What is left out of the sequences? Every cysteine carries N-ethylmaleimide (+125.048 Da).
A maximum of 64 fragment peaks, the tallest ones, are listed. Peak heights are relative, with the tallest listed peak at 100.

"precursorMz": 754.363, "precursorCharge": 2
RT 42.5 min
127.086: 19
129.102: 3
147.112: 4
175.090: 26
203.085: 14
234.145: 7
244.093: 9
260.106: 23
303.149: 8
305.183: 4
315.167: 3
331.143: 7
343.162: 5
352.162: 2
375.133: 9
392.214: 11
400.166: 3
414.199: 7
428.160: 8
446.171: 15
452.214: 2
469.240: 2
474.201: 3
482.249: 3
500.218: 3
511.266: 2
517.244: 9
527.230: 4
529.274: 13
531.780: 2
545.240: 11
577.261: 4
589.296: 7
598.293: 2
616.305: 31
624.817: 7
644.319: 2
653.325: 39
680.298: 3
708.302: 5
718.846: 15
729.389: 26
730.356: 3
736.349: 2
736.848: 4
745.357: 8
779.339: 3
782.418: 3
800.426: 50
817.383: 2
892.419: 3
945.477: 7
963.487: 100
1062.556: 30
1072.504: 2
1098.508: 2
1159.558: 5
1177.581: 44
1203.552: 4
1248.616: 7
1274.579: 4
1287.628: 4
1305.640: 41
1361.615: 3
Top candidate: AMGADVYALSHSASK - secure, 99%
Explained intensity: 90% | Backbone bonds with an ion: 14 of 14 | Order not shown by the fragments: none
What each peak is: y1 +K = 147.112, y2 +S = 234.145, y3 +A = 305.183, y4 +S = 392.214, y5 +H = 529.274, y6 +S = 616.305, y7 +L = 729.389, y8 +A = 800.426, y9 +Y = 963.487, y9²⁺ = 482.249, y10 +V = 1062.556, y10²⁺ = 531.780, y11 +D = 1177.581, y11²⁺ = 589.296, y12 +A = 1248.616, y12²⁺ = 624.817, y13 +G = 1305.640, y13²⁺ = 653.325, y14²⁺ +M = 718.846, b2 +AM = 203.085, b3 +G = 260.106, b4 +A = 331.143, b5 +D = 446.171, b6 +V = 545.240, b7 +Y = 708.302, b8 +A = 779.339, b9 +L = 892.419, b12 +SHS = 1203.552, b13 +A = 1274.579, b14 +S = 1361.615, y1-H2O = 129.102, y5-H2O = 511.266, y6-H2O = 598.293, y8-H2O = 782.418, y9-H2O = 945.477, y13-H2O = 1287.628, y13-H2O²⁺ = 644.319, b5-H2O = 428.160, b6-H2O = 527.230, b11-H2O = 1098.508, a2 = 175.090, a4 = 303.149, a6 = 517.244, parent-H2O²⁺ = 745.357, internal-GAD = 244.093, internal-GADV = 343.162, internal-MGAD = 375.133

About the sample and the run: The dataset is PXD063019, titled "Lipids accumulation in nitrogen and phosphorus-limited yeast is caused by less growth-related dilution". Species in the dataset: Yarrowia lipolytica and Rhodotorula toruloides. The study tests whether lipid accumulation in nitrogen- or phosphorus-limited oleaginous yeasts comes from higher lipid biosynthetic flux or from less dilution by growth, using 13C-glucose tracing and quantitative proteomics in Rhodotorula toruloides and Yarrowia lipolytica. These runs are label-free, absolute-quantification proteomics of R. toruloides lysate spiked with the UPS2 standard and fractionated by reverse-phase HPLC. Experimental condition: strain: IFO0880; material: cells; method: label-free data-dependent acquisition, Orbitrap Fusion Lumos. Protein cleavage by trypsin. Which fragmentation method? HCD.